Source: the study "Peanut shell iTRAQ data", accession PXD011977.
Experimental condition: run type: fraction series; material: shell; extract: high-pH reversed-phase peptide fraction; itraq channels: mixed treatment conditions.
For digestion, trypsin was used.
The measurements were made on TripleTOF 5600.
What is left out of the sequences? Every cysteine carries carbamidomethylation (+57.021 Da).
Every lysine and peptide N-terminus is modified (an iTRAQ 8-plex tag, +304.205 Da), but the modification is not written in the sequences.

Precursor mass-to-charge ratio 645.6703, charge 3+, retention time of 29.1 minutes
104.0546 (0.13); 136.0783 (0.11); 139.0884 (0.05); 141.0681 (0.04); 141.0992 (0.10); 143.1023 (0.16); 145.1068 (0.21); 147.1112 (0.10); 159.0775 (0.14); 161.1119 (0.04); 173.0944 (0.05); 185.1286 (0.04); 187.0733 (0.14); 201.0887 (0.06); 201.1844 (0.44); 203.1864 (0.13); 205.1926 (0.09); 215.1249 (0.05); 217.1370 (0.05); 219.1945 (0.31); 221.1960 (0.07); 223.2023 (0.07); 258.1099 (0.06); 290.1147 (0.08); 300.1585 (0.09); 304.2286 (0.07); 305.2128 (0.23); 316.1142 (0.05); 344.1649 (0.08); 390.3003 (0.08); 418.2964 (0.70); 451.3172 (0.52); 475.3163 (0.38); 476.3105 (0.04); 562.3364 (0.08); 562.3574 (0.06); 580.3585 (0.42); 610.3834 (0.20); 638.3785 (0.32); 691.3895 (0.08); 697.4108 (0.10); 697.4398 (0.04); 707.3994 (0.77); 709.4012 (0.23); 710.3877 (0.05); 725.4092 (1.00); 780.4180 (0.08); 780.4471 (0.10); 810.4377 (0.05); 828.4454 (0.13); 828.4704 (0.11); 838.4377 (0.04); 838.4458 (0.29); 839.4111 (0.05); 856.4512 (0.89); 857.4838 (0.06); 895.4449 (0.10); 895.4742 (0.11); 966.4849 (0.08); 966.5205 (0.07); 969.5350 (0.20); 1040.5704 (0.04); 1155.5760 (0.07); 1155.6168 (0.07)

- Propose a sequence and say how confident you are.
  IGYSMIADAEEK 0.99

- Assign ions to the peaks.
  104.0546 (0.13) [immonium M]; 136.0783 (0.11) [n/a]; 139.0884 (0.05) [n/a]; 141.0681 (0.04) [n/a]; 141.0992 (0.10) [n/a]; 143.1023 (0.16) [n/a]; 145.1068 (0.21) [n/a]; 147.1112 (0.10) [n/a]; 159.0775 (0.14) [n/a]; 161.1119 (0.04) [n/a]; 173.0944 (0.05) [n/a]; 185.1286 (0.04) [IA internal]; 187.0733 (0.14) [n/a]; 201.0887 (0.06) [n/a]; 201.1844 (0.44) [n/a]; 203.1864 (0.13) [n/a]; 205.1926 (0.09) [n/a]; 215.1249 (0.05) [n/a]; 217.1370 (0.05) [n/a]; 219.1945 (0.31) [n/a]; 221.1960 (0.07) [n/a]; 223.2023 (0.07) [n/a]; 258.1099 (0.06) [ADA internal]; 290.1147 (0.08) [n/a]; 300.1585 (0.09) [n/a]; 304.2286 (0.07) [n/a]; 305.2128 (0.23) [whole tag]; 316.1142 (0.05) [DAE internal]; 344.1649 (0.08) [n/a]; 390.3003 (0.08) [a1]; 418.2964 (0.70) [b1]; 451.3172 (0.52) [y1]; 475.3163 (0.38) [b2]; 476.3105 (0.04) [n/a]; 562.3364 (0.08) [n/a]; 562.3574 (0.06) [n/a]; 580.3585 (0.42) [y2]; 610.3834 (0.20) [a3]; 638.3785 (0.32) [b3]; 691.3895 (0.08) [y3-H2O]; 697.4108 (0.10) [n/a]; 697.4398 (0.04) [n/a]; 707.3994 (0.77) [b4-H2O]; 709.4012 (0.23) [y3]; 710.3877 (0.05) [n/a]; 725.4092 (1.00) [b4]; 780.4180 (0.08) [n/a]; 780.4471 (0.10) [n/a]; 810.4377 (0.05) [n/a]; 828.4454 (0.13) [n/a]; 828.4704 (0.11) [n/a]; 838.4377 (0.04) [n/a]; 838.4458 (0.29) [b5-H2O]; 839.4111 (0.05) [n/a]; 856.4512 (0.89) [b5]; 857.4838 (0.06) [n/a]; 895.4449 (0.10) [n/a]; 895.4742 (0.11) [y5]; 966.4849 (0.08) [n/a]; 966.5205 (0.07) [n/a]; 969.5350 (0.20) [b6]; 1040.5704 (0.04) [b7]; 1155.5760 (0.07) [n/a]; 1155.6168 (0.07) [n/a]

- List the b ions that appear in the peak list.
  b1, b2, b3, b4, b5, b6 and b7.